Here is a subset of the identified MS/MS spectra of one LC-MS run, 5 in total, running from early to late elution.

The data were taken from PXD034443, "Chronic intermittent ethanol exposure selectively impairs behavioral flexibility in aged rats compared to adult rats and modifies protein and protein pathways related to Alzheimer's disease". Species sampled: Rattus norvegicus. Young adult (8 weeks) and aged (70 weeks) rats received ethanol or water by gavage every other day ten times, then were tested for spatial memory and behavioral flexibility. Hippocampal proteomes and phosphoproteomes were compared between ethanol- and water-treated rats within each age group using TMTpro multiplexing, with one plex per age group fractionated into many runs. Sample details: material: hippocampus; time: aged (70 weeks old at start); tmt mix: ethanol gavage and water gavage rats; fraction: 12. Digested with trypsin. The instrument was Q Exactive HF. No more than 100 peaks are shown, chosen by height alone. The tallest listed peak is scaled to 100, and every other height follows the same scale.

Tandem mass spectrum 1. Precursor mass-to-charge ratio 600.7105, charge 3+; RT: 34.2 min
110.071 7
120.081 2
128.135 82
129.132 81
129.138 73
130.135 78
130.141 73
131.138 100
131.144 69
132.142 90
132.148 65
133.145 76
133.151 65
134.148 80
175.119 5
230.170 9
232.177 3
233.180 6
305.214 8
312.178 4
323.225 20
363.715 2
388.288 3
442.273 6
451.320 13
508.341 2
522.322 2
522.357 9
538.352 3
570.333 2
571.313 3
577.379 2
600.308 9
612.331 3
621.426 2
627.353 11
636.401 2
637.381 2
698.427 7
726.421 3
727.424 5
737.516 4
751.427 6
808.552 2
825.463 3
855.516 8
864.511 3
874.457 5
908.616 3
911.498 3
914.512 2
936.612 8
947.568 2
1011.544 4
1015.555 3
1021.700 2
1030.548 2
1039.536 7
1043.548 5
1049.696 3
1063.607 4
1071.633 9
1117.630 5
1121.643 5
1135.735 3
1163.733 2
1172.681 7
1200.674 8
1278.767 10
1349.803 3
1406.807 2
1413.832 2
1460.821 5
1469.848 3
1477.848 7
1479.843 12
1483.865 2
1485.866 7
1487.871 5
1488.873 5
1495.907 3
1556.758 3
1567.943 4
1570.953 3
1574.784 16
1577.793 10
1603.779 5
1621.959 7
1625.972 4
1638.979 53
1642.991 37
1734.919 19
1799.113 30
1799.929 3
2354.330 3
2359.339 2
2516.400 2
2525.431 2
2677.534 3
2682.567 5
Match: [TMTpro]-K[TMTpro]AQINDAK[TMTpro] (0.90)
Monoisotopic mass: 1799.1087 Da | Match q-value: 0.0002 | From protein: Laminin subunit alpha-4 (Lama4, F1LTF8) | Taxon: Rattus norvegicus | Measured neutral mass: 1799.110 Da
Marked peaks:
128.135 → reporter ion
129.132 → reporter ion
129.138 → reporter ion
130.135 → reporter ion
130.141 → reporter ion
131.138 → reporter ion
131.144 → reporter ion
132.142 → reporter ion
132.148 → reporter ion
133.145 → reporter ion
133.151 → reporter ion
134.148 → reporter ion
305.214 → tag ion
451.320 → y1+
522.357 → y2+
637.381 → y3+
737.516 → b1+
751.427 → y4+
808.552 → b2+
864.511 → y5+
908.616 → a3+
936.612 → b3+
1021.700 → a4+
1049.696 → b4+
1063.607 → y7+
1163.733 → b5+
1278.767 → b6+
1349.803 → b7+

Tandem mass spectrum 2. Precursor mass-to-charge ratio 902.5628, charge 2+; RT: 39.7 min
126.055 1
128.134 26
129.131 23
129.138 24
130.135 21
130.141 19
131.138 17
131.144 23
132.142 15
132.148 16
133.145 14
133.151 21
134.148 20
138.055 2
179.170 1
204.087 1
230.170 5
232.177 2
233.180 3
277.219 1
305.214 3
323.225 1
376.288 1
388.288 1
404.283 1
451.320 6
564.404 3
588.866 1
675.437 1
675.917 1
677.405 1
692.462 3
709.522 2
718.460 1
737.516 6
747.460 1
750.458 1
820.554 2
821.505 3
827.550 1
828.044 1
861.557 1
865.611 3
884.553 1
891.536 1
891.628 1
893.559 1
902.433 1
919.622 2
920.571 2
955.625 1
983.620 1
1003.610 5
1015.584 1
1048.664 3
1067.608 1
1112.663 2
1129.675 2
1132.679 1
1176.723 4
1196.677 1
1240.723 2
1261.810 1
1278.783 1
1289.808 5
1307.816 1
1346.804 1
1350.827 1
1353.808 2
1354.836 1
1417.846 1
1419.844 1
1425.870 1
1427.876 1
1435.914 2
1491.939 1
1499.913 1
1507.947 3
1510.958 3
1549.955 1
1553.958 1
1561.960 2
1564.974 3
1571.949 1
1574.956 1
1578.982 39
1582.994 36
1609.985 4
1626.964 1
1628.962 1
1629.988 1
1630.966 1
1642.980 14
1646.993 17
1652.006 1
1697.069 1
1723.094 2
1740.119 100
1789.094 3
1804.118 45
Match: [TMTpro]-K[TMTpro]M[Oxidation]VEQLK[TMTpro] (0.90)
Monoisotopic mass: 1803.1110 Da | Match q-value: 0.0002 | Measured neutral mass: 1803.111 Da
Marked peaks:
128.134 → reporter ion
129.131 → reporter ion
129.138 → reporter ion
130.135 → reporter ion
130.141 → reporter ion
131.138 → reporter ion
131.144 → reporter ion
132.142 → reporter ion
132.148 → reporter ion
133.145 → reporter ion
133.151 → reporter ion
134.148 → reporter ion
305.214 → tag ion
451.320 → y1+
564.404 → y2+
675.437 → y3-NH3+
677.405 → b6++
692.462 → y3+
709.522 → a1+
737.516 → b1+
820.554 → b2-CH4SO+
821.505 → y4+
884.553 → b2+
893.559 → prec-H2O++
919.622 → b3-CH4SO+
920.571 → y5+
955.625 → a3+
983.620 → b3+
1003.610 → y6-CH4SO+
1048.664 → b4-CH4SO+
1067.608 → y6+
1112.663 → b4+
1176.723 → b5-CH4SO+
1240.723 → b5+
1289.808 → b6-CH4SO+
1353.808 → b6+
1804.118 → prec+

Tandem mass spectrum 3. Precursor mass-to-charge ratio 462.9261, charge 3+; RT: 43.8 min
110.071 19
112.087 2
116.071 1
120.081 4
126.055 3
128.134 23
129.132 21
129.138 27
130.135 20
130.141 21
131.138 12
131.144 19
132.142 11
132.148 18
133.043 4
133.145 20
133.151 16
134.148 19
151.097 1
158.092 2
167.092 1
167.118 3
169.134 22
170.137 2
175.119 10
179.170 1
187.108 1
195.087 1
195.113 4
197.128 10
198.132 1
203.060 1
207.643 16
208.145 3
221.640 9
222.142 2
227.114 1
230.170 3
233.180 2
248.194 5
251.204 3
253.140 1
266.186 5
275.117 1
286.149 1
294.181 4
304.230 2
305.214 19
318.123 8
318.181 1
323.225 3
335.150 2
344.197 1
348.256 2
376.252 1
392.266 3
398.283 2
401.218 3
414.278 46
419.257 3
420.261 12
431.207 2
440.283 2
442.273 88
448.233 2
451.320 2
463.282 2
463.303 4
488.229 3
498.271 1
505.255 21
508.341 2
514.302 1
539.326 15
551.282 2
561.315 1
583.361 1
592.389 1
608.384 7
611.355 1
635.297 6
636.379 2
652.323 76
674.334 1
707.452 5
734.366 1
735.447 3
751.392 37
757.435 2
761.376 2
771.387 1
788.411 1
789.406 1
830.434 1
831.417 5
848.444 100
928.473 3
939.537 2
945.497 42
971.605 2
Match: [TMTpro]-HPPVFGLC[Carbamidomethyl]R (0.99)
Monoisotopic mass: 1385.7563 Da | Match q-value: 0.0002 | From protein: Histidine-rich glycoprotein (Hrg, Q99PS8) | Taxon: Rattus norvegicus | Measured neutral mass: 1385.756 Da
Marked peaks:
110.071 → imm. H
112.087 → imm. R-NH3
120.081 → imm. F
128.134 → reporter ion
129.132 → reporter ion
129.138 → reporter ion
130.135 → reporter ion
130.141 → reporter ion
131.138 → reporter ion
131.144 → reporter ion
132.142 → reporter ion
132.148 → reporter ion
133.043 → imm. C(cam)
133.145 → reporter ion
133.151 → reporter ion
134.148 → reporter ion
158.092 → y1-NH3+
167.118 → int. PP-CO
169.134 → int. PV-CO
170.137 → int. PV-CO 13C
175.119 → y1+
195.113 → int. PP
197.128 → int. PV
198.132 → int. PV 13C
221.640 → b1++
222.142 → b1++ 13C
294.181 → int. PPV
305.214 → tag ion
318.123 → y2-NH3+
318.181 → int. FGL
335.150 → y2+
344.197 → int. PVF
401.218 → int. PVFG
414.278 → a1+
431.207 → y3-NH3+
442.273 → b1+
448.233 → y3+
488.229 → y4-NH3+
498.271 → int. PPVFG
505.255 → y4+
514.302 → int. PVFGL
539.326 → b2+
608.384 → a3+
611.355 → int. PPVFGL
635.297 → y5-NH3+
636.379 → b3+
652.323 → y5+
674.334 → int. PVFGLC[Carbamidomethyl]
707.452 → a4+
734.366 → y6-NH3+
735.447 → b4+
751.392 → y6+
831.417 → y7-NH3+
848.444 → y7+
928.473 → y8-NH3+
939.537 → b6+
945.497 → y8+

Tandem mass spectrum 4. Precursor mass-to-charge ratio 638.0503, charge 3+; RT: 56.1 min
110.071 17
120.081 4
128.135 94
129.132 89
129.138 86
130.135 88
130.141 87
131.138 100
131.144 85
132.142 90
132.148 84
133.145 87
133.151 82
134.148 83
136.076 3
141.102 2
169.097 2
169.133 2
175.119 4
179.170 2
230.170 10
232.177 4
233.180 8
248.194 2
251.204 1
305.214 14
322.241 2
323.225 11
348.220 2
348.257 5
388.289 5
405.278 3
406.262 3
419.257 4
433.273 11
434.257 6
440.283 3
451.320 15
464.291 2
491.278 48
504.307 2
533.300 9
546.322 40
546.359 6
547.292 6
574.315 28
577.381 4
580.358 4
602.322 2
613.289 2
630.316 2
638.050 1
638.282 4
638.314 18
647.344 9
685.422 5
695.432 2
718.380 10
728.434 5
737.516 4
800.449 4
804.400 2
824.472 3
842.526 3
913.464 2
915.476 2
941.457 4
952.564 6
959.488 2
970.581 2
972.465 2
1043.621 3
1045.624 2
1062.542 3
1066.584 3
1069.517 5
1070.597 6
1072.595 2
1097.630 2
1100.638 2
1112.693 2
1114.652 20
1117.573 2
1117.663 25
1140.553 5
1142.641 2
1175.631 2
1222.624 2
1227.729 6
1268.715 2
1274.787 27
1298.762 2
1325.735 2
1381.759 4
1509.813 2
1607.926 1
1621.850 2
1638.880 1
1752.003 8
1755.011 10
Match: [TMTpro]-K[TMTpro]IFDDAYK[TMTpro] (0.90)
Monoisotopic mass: 1911.1287 Da | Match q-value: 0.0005 | From protein: Vesicle-fusing ATPase (Nsf, Q9QUL6) | Taxon: Rattus norvegicus | Measured neutral mass: 1911.129 Da
Marked peaks:
120.081 → imm. F
128.135 → reporter ion
129.132 → reporter ion
129.138 → reporter ion
130.135 → reporter ion
130.141 → reporter ion
131.138 → reporter ion
131.144 → reporter ion
132.142 → reporter ion
132.148 → reporter ion
133.145 → reporter ion
133.151 → reporter ion
134.148 → reporter ion
136.076 → imm. Y
305.214 → tag ion
451.320 → y1+
638.050 → prec+++
685.422 → y3+
737.516 → b1+
800.449 → y4+
915.476 → y5+
1062.542 → y6+
1112.693 → b4+
1175.631 → y7+
1227.729 → b5+
1298.762 → b6+

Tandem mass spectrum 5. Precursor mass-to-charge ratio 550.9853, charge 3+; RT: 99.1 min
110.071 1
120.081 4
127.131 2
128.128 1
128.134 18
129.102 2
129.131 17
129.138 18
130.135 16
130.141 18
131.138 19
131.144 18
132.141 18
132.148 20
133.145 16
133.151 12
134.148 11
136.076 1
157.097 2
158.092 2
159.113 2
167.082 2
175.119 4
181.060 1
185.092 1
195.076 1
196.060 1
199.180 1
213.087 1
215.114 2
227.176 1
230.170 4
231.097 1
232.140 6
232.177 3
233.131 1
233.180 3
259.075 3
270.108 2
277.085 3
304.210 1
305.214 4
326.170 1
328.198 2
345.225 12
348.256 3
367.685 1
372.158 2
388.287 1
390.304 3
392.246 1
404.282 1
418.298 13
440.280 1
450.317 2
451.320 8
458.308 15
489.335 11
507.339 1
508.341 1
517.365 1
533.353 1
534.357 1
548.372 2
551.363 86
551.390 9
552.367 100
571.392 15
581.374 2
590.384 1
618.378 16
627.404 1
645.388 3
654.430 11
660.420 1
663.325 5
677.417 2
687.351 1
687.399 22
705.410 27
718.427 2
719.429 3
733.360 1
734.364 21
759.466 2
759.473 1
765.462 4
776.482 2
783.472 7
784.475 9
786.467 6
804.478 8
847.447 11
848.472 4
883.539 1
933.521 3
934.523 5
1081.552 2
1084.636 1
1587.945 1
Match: [TMTpro]-IAESVEM[Oxidation]LILGR (0.99)
Monoisotopic mass: 1649.9347 Da | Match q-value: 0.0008 | From protein: Solute carrier family 2, facilitated glucose transporter member 3 (Slc2a3, Q07647) | Taxon: Rattus norvegicus | Measured neutral mass: 1649.934 Da
Marked peaks:
127.131 → reporter ion
128.128 → reporter ion
128.134 → reporter ion
129.131 → reporter ion
129.138 → reporter ion
130.135 → reporter ion
130.141 → reporter ion
131.138 → reporter ion
131.144 → reporter ion
132.141 → reporter ion
132.148 → reporter ion
133.145 → reporter ion
133.151 → reporter ion
134.148 → reporter ion
158.092 → y1-NH3+
175.119 → y1+
199.180 → int. LI-CO
215.114 → y2-NH3+
227.176 → int. LI
232.140 → y2+
259.075 → int. EM[Oxidation]-H2O
277.085 → int. EM[Oxidation]
305.214 → tag ion
328.198 → y3-NH3+
345.225 → y3+
390.304 → a1+
418.298 → b1+
458.308 → y4+
489.335 → b2+
571.392 → y5+
590.384 → a3+
618.378 → b3+
654.430 → y6-CH4SO+
677.417 → a4+
687.399 → b4-H2O+
705.410 → b4+
718.427 → y6+
776.482 → a5+
783.472 → y7-CH4SO+
786.467 → b5-H2O+
804.478 → b5+
933.521 → b6+